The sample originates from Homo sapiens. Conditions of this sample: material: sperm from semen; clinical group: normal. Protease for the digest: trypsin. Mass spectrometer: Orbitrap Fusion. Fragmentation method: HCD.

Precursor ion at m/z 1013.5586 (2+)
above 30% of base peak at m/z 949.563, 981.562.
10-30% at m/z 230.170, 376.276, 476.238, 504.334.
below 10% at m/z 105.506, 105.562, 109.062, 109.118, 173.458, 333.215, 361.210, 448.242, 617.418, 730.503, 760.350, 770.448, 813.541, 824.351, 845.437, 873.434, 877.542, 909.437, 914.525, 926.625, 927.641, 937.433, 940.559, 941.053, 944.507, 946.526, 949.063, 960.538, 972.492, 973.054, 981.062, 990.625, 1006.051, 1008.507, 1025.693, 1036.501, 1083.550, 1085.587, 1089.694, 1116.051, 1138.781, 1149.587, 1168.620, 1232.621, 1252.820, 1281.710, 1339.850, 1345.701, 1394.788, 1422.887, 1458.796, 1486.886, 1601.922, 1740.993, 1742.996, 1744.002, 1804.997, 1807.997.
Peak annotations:
- 376.276: y1+ +K[TMT6plex]
- 504.334: y2+ +Q
- 617.418: y3+ +I
- 730.503: y4+ +L
- 877.542: y5+ +M[Oxidation]
- 990.625: y6+ +L
- 1089.694: y7+ +V
- 361.210: b1+ +[TMT6plex]-M
- 476.238: b2+ +D
- 824.351: b5+ +M[Oxidation]SN
- 937.433: b6+ +I
- 1036.501: b7+ +V
- 1149.587: b8+ +L
- 813.541: y5-CH4SO+
- 926.625: y6-CH4SO+
- 1025.693: y7-CH4SO+
- 1138.781: y8-CH4SO+
- 1252.820: y9-CH4SO+
- 1339.850: y10-CH4SO+
- 1486.886: y11-CH4SO+
- 1601.922: y12-CH4SO+
- 760.350: b5-CH4SO+
- 873.434: b6-CH4SO+
- 1085.587: b8-CH4SO+
- 1232.621: b9-CH4SO+
- 1345.701: b10-CH4SO+
- 1458.796: b11-CH4SO+
- 333.215: a1+
- 448.242: a2+
- 909.437: a6+
- 1008.507: a7+
- 981.562: precursor-CH4SO++
- 230.170: intact tag
Top candidate: [TMT6plex]-MDM[Oxidation]SNIVLM[Oxidation]LIQK[TMT6plex] 99%
Protein match: A-kinase anchor protein 4 (AKAP4, Q5JQC9)
Organism: Homo sapiens
Measured neutral mass: 2025.103 Da
Order not fixed by the main ion series: M3-N5